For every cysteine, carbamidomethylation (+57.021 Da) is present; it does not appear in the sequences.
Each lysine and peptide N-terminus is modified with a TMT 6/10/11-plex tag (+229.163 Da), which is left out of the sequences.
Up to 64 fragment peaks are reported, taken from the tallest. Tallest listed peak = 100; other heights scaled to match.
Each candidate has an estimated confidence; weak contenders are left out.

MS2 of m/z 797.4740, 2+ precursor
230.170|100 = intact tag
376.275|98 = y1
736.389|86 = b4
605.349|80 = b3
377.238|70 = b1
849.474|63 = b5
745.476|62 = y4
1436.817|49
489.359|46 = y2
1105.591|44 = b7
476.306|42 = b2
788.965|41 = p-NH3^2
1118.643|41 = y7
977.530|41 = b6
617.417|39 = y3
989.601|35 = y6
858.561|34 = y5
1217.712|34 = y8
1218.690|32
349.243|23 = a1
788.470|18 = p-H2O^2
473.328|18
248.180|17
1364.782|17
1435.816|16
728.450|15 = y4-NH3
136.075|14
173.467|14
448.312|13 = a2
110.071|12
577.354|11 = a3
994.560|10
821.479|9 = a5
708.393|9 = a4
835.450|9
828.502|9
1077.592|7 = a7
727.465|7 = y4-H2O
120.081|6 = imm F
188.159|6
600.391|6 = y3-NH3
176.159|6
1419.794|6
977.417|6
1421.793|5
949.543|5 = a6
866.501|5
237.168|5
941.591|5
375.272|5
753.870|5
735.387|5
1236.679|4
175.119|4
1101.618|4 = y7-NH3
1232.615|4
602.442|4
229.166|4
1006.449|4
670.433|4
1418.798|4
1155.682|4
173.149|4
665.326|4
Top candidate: FVEMIQQIK (secure)
Mods: only the fixed ones | Backbone bonds with an ion: 8 of 8 | Protein match: T-complex protein 1 subunit epsilon (CTHT_0044220, G0S918) | Precursor neutral mass: 1592.933 Da | Residues whose order the peaks leave open: none

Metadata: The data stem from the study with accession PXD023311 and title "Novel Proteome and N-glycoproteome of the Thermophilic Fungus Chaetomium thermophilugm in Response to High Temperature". Species of origin: Thermochaetoides thermophila. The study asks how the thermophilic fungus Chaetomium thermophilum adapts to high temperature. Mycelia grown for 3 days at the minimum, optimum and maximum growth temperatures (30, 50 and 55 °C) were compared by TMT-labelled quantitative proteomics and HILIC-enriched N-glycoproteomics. The sample: strain: CGMCC 3.17990; material: mycelium; medium: CCM medium; time: 3 days growth; temperature: 30, 50 and 55 °C mixed in one TMT set; fraction: 3. Enzyme: trypsin. Acquired on Q Exactive Plus with HCD.